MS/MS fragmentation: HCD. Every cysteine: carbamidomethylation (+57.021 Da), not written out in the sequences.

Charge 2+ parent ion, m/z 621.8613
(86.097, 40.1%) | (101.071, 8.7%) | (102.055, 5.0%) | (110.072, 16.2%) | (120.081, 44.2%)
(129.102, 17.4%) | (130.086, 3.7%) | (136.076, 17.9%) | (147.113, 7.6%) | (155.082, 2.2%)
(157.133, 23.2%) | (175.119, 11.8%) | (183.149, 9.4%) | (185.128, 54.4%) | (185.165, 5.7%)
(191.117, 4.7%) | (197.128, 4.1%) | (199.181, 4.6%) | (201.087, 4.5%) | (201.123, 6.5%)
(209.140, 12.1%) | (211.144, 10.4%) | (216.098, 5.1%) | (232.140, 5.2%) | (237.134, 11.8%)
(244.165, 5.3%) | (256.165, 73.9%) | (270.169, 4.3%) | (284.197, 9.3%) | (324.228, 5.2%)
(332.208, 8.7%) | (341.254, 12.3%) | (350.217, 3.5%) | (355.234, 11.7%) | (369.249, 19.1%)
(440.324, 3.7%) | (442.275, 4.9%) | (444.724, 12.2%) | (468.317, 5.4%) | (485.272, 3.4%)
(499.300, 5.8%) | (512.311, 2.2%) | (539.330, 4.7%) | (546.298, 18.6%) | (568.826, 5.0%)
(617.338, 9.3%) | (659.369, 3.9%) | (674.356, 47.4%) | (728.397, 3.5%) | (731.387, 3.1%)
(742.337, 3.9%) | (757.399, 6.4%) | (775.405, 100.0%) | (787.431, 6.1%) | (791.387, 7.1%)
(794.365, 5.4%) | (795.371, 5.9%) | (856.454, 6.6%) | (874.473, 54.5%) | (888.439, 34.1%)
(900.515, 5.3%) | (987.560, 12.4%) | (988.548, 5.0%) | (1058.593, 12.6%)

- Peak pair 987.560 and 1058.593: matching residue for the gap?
  The difference is 71.033, which corresponds to alanine (A), residue mass 71.037.

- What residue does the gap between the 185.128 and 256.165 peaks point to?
  Difference 71.037, in line with alanine (A) (residue mass 71.037).

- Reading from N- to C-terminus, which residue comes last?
  R, arginine.

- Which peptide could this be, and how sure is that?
  ALALVTGAGSGIGR
Estimated probability: 0.99
Not ruled out: none

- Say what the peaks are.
  175.119 y1; 232.140 y2; 546.298 y6; 617.338 y7; 674.356 y8; 775.405 y9; 874.473 y10; 987.560 y11; 1058.593 y12; 185.128 b2; 256.165 b3; 369.249 b4; 468.317 b5; 757.399 y9-H2O; 485.272 y11-H2O++; 157.133 a2; 341.254 a4; 440.324 a5; 201.123 VT internal; 216.098 AGS internal; 284.197 ALV internal; 86.097 imm L/I

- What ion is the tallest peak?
  The ion y9 accounts for m/z 775.405: the last 9 residues (TGAGSGIGR), charge 1+.

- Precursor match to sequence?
  From the calculated m/z, 621.8619, an error of -0.9 ppm follows.

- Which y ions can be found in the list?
  y1, y2, y6, y7, y8, y9, y10, y11 and y12.

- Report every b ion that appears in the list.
  b2, b3, b4 and b5.